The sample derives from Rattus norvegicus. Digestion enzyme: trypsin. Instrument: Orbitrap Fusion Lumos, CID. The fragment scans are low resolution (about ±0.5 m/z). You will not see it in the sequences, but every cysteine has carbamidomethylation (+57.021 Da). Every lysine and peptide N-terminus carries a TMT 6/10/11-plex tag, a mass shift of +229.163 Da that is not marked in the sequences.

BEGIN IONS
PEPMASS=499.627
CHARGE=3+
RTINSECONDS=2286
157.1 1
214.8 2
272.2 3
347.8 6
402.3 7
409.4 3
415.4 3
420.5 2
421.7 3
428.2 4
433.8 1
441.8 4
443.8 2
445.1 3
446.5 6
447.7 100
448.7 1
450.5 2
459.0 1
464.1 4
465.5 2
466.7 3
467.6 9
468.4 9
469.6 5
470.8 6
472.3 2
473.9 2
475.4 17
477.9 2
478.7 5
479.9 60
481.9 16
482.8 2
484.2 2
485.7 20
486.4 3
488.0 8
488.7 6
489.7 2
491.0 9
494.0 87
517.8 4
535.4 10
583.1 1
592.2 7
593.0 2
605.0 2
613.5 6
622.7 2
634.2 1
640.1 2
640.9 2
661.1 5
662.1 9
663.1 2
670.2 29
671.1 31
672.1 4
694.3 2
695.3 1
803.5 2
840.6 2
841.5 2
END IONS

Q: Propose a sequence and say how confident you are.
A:
1. SKEHERPR [95%]

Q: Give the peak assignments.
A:
214.8 y3++
272.2 y2
347.8 y5++
402.3 b3++
428.2 y3
470.8 b4++
494.0 precursor-H2O+++
535.4 b5++
613.5 b6++
662.1 b7++
694.3 y5
803.5 b3